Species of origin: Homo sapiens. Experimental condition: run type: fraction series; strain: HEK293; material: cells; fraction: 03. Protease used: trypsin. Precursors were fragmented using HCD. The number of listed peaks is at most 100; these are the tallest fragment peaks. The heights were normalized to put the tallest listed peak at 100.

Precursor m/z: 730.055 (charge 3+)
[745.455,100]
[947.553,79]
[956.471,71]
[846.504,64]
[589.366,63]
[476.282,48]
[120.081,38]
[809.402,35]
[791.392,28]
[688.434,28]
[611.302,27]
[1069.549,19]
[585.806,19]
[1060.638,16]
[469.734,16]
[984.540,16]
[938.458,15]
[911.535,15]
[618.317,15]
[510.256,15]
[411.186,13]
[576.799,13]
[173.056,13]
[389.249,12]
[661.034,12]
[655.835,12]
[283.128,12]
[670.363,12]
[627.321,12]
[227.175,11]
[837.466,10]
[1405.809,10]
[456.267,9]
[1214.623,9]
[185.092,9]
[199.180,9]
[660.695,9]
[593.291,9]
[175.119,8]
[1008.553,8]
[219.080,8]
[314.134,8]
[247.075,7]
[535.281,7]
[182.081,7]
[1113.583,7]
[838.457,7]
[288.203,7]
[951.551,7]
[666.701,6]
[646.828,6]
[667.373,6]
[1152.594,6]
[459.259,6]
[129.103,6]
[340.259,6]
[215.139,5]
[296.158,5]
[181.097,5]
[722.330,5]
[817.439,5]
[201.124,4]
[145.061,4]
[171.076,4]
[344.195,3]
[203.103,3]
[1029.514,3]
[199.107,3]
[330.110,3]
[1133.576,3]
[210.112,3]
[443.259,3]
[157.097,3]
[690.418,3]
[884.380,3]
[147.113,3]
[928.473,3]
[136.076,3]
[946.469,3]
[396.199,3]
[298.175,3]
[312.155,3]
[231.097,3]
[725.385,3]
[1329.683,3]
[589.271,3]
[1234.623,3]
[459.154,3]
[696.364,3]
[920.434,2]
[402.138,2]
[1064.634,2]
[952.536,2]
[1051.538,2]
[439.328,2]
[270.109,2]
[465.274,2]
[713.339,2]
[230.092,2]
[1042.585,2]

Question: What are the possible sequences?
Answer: [+43.0058]-EPPTDVTPTFLTTGVLSTLR, 0.99

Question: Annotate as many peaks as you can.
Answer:
175.119 → y1
288.203 → y2
389.249 → y3
476.282 → y4
589.366 → y5
688.434 → y6
745.455 → y7
846.504 → y8
947.553 → y9
1060.638 → y10
1405.809 → y13
1008.553 → y19++
173.056 → b1
270.109 → b2
459.259 → y4-NH3
465.274 → y9-H2O++
145.061 → a1
129.103 → internal-GV-CO
157.097 → internal-GV
181.097 → internal-PT-H2O
185.092 → internal-TT-H2O
199.107 → internal-PT
201.124 → internal-VT
203.103 → internal-TT
215.139 → internal-LT
296.158 → internal-PPT
298.175 → internal-VTP
314.134 → internal-PTD
411.186 → internal-PPTD
510.256 → internal-PPTDV
611.302 → internal-PPTDVT
120.081 → immonium F

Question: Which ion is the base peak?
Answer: The ion y7 gives the peak at m/z 745.455; it corresponds to the last 7 residues (GVLSTLR), charge 1+.

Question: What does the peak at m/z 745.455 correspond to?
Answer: The peak at m/z 745.455 belongs to y7, i.e. the last 7 residues (GVLSTLR), charge 1+.